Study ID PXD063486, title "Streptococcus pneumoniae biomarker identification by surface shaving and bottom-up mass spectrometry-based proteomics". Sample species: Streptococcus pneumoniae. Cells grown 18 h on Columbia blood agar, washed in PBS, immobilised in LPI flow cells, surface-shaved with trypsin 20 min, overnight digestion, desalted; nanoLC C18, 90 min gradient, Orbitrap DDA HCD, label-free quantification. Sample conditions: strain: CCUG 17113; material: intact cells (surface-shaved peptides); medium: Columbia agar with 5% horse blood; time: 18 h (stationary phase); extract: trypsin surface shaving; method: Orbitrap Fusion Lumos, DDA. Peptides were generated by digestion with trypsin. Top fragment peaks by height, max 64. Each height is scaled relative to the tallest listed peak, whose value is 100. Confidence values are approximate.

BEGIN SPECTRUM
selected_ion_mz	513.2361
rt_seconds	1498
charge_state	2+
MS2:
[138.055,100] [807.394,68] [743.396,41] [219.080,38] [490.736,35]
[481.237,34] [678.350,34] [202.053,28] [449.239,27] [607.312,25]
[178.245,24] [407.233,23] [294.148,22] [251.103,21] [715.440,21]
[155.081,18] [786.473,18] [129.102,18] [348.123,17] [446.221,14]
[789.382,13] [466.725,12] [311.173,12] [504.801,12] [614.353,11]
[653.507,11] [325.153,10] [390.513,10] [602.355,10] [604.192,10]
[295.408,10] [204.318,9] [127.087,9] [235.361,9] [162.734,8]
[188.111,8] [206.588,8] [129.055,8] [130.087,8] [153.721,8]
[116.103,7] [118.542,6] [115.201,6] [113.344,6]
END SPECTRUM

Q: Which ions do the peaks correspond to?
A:
| m/z | ion |
|---|---|
| 294.15 | y2 +M(ox)K |
| 407.23 | y3 +L |
| 607.31 | y5 +AE |
| 678.35 | y6 +A |
| 807.39 | y7 +E |
| 219.08 | b2 +AM(ox) |
| 348.12 | b3 +E |
| 129.10 | y1-H2O |
| 130.09 | y1-NH3 |
| 614.35 | y6-CH4SO |
| 743.40 | y7-CH4SO |
| 789.38 | y7-H2O |
| 155.08 | b2-CH4SO |
| 481.24 | prec-CH4SO++ |

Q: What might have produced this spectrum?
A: AM(ox)EAAELM(ox)K (99%)